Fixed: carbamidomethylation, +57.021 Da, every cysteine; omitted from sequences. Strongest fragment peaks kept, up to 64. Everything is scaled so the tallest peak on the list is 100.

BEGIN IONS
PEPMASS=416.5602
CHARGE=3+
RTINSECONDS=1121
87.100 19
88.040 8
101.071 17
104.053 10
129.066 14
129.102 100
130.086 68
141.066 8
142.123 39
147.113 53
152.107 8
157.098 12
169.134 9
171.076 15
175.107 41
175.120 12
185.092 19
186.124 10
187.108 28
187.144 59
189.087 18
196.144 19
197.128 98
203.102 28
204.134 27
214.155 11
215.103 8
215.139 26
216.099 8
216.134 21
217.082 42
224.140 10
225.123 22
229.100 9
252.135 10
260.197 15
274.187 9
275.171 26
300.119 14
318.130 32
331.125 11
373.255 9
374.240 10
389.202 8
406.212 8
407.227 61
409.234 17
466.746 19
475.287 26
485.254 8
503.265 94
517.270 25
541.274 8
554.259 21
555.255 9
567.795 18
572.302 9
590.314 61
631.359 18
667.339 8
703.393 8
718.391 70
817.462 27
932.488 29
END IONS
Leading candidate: ITTDVSKPMAGK (confidence 0.99)
Chemical formula: C53H94N14O18S; Theoretical neutral mass: 1246.6591 Da; Mass error: -0.3 ppm; Source protein: Hypoxanthine phosphoribosyltransferase (hpt, Q1D299); Taxon: Myxococcus xanthus; Precursor neutral mass: 1246.659 Da; Order taken from the database: none
Fragment ions:
imm D 88.040
int. AG-CO 101.071
imm M 104.053
int. AG 129.066
y1-H2O+ 129.102
y1-NH3+ 130.086
y1+ 147.113
int. TT-CO 175.107
int. TT-H2O 185.092
y2-H2O+ 186.124
y2-NH3+ 187.108
a2+ 187.144
int. TD-CO 189.087
b2-H2O+ 197.128
int. TT 203.102
y2+ 204.134
int. DV 215.103
b2+ 215.139
int. SK 216.134
int. TD 217.082
int. PM 229.100
y5++ 252.135
y3+ 275.171
int. TTD-H2O 300.119
int. TTD 318.130
y4+ 406.212
y8++ 409.234
y9++ 466.746
y5+ 503.265
y10++ 517.270
y11++ 567.795
y6+ 631.359
y7+ 718.391
y8+ 817.462
y9+ 932.488
Likely also present: QLDTNLK/2 at m/z 416.23, with y2+ 260.197, y3+ 374.240, y4+ 475.287, y5+ 590.314, y6+ 703.393

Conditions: Derived from Myxococcus xanthus DK 1622. Sample details: strain: DK1622 derivative. Cleavage enzyme: trypsin. Instrument | Q Exactive.